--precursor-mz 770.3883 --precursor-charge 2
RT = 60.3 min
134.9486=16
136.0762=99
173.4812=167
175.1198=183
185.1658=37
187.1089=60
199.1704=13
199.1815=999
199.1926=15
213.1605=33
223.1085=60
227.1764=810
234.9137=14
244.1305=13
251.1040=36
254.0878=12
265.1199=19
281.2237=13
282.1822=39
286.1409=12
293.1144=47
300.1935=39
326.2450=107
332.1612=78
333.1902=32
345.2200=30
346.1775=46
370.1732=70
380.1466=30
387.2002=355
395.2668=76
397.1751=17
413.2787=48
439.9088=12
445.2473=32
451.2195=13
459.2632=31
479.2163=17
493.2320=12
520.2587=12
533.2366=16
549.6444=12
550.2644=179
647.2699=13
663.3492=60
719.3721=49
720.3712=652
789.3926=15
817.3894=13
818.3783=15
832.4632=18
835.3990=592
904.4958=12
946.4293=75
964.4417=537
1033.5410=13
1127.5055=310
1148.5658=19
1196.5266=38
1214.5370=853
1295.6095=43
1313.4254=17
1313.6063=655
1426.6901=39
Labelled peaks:
136.08  immonium Y
175.12  y1
185.17  internal IV-CO
187.11  internal VS
199.18  a2
213.16  internal IV
223.11  internal SY-CO
227.18  b2
251.10  internal SY
265.12  internal YE-CO
282.18  internal IVS-H2O
286.14  internal N[+0.9840]GL
293.11  internal YE
300.19  internal IVS
326.25  b3
370.17  y3-NH3
380.15  internal SYE
387.20  y3
395.27  b4-H2O
413.28  b4
479.22  internal VSYE
533.24  y4-NH3
550.26  y4
663.35  y5
720.37  y6
817.39  y7-H2O
818.38  y7-NH3
835.40  y7
946.43  y8-H2O
964.44  y8
1127.51  y9
1196.53  y10-H2O
1214.54  y10
1313.61  y11
1426.69  y12
Proposed peptides:
1) IIVSYEN[+0.9840]GLYPDR | 99%
Error: +0.2 ppm; Matched intensity: 90%; Cleavages seen: 11 of 12; Organism: Nitratidesulfovibrio vulgaris

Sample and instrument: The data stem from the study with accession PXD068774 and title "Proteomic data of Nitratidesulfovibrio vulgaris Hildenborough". Species sampled: Nitratidesulfovibrio vulgaris str. Hildenborough. The study examines how the sulfonamide antibiotic sulfamethoxazole (SMX) affects the physiology and proteome of the sulfate-reducing bacterium Nitratidesulfovibrio vulgaris Hildenborough, which transforms SMX anaerobically. Triplicate cultures grown on hydrogen plus acetate with sulfate, with or without 100 µM SMX, and SMX cultures grown with lactate and sulfate were harvested in stationary phase for label-free shotgun proteomics. Sample conditions: strain: Hildenborough DSM 644; material: whole cell pellet; treatment: no sulfamethoxazole; dose: 0 µM; medium: hydrogen, acetate, sulfate; time: day 31, late stationary phase; extract: tryptic digest of crude extract. Proteins were digested with trypsin. The instrument was Orbitrap Fusion, and the fragmentation method was HCD.